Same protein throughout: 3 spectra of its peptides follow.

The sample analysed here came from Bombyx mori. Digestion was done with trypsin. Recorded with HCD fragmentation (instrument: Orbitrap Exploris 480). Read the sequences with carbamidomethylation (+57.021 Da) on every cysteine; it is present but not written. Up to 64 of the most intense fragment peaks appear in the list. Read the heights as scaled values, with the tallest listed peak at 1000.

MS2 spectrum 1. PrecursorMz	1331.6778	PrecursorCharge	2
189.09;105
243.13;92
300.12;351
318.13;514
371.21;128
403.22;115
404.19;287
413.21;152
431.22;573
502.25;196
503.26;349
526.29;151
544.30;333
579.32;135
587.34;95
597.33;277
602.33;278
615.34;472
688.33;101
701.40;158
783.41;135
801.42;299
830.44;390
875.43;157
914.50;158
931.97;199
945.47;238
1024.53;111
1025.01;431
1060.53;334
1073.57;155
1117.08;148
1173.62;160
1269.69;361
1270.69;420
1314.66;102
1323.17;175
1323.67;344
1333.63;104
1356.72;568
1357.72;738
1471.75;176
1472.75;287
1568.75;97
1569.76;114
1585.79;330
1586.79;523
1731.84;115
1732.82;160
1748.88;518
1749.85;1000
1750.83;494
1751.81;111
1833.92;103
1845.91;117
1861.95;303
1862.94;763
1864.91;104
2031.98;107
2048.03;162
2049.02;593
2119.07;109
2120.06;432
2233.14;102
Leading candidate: STELLAWLYNDSPVKDEVVVNDR
ID confidence: confident
Other possibilities: none
Peak annotations: 189.09 -> b2 | 243.13 -> EL internal | 300.12 -> b3-H2O | 318.13 -> b3 | 371.21 -> LAW internal | 403.22 -> a4 | 404.19 -> y3 | 413.21 -> b4-H2O | 431.22 -> b4 | 503.26 -> y4 | 526.29 -> b5-H2O | 544.30 -> b5 | 587.34 -> a6 | 597.33 -> b6-H2O | 602.33 -> y5 | 615.34 -> b6 | 701.40 -> y6 | 783.41 -> b7-H2O | 801.42 -> b7 | 830.44 -> y7 | 914.50 -> b8 | 945.47 -> y8 | 1073.57 -> y9 | 1269.69 -> y11 | 1270.69 -> y11 isotope | 1323.17 -> prec-NH3++ | 1323.67 -> prec-NH3++ isotope | 1356.72 -> y12 | 1357.72 -> y12 isotope | 1471.75 -> y13 | 1472.75 -> y13 isotope | 1568.75 -> y14-NH3 | 1569.76 -> y14-NH3 isotope | 1585.79 -> y14 | 1586.79 -> y14 isotope | 1731.84 -> y15-NH3 | 1861.95 -> y16 | 2048.03 -> y17 | 2119.07 -> y18

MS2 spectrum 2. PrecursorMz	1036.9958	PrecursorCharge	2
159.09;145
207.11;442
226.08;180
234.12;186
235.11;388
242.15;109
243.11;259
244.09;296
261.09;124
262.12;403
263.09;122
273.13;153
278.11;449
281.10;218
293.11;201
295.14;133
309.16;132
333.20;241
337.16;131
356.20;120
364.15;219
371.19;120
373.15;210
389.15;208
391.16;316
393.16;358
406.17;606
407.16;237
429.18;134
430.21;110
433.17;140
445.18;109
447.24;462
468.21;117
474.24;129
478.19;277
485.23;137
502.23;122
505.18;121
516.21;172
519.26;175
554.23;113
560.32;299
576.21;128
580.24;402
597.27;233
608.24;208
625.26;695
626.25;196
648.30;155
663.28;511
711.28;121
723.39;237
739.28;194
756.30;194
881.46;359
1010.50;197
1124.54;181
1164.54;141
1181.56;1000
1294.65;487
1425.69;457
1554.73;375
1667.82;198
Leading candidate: YNQLEMLGNEGTYLNWK
ID confidence: confident
Other possibilities: none
Peak annotations: 159.09 -> immonium W | 226.08 -> NE-H2O internal | 242.15 -> QL internal | 243.11 -> NQ internal | 244.09 -> NE internal | 261.09 -> b2-NH3 | 278.11 -> b2 | 333.20 -> y2 | 356.20 -> NQL internal | 371.19 -> QLE internal | 389.15 -> b3-NH3 | 406.17 -> b3 | 430.21 -> y3-NH3 | 447.24 -> y3 | 502.23 -> b4-NH3 | 519.26 -> b4 | 560.32 -> y4 | 648.30 -> b5 | 723.39 -> y5 | 881.46 -> y7 | 1010.50 -> y8 | 1124.54 -> y9 | 1164.54 -> y10-NH3 | 1181.56 -> y10 | 1294.65 -> y11 | 1425.69 -> y12 | 1554.73 -> y13 | 1667.82 -> y14

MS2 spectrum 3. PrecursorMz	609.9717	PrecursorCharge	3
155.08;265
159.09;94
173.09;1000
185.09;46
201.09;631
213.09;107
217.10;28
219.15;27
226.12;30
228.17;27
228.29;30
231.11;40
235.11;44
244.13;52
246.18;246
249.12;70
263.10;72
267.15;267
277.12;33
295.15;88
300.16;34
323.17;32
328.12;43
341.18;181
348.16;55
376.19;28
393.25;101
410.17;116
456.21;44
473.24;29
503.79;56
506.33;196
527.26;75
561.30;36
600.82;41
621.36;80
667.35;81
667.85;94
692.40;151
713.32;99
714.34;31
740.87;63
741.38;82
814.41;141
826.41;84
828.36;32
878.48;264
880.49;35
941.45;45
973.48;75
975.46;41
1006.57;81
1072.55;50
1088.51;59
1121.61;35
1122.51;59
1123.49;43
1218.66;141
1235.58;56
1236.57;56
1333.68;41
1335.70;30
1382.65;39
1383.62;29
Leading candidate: AEFFDPDKWADLFVK
ID confidence: confident
Other possibilities: none
Peak annotations: 159.09 -> immonium W | 173.09 -> a2 | 185.09 -> DP-CO internal | 201.09 -> b2 | 213.09 -> DP internal | 228.17 -> y2-H2O | 235.11 -> FD-CO internal | 244.13 -> DK internal | 246.18 -> y2 | 249.12 -> EF-CO internal | 263.10 -> FD internal | 267.15 -> FF-CO internal | 277.12 -> EF internal | 295.15 -> FF internal | 300.16 -> ADL internal | 328.12 -> DPD internal | 341.18 -> PDK internal | 348.16 -> b3 | 376.19 -> DLF internal | 393.25 -> y3 | 410.17 -> FFD internal | 456.21 -> DPDK internal | 503.79 -> y8++ | 506.33 -> y4 | 561.30 -> y9++ | 600.82 -> y10-H2O++ | 621.36 -> y5 | 667.35 -> y11++ | 667.85 -> y11++ isotope | 692.40 -> y6 | 713.32 -> PDKWAD internal | 740.87 -> y12++ | 814.41 -> y13++ | 878.48 -> y7 | 1006.57 -> y8 | 1121.61 -> y9 | 1218.66 -> y10 | 1333.68 -> y11

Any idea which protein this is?
Putative alpha-L-fucosidase (BmFucA, A0A8D5Y487).

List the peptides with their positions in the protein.
AEFFDPDKWADLFVK (108-122), STELLAWLYNDSPVKDEVVVNDR (238-260), YNQLEMLGNEGTYLNWK (432-448).

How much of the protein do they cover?
They cover 55 of 477 residues (12%).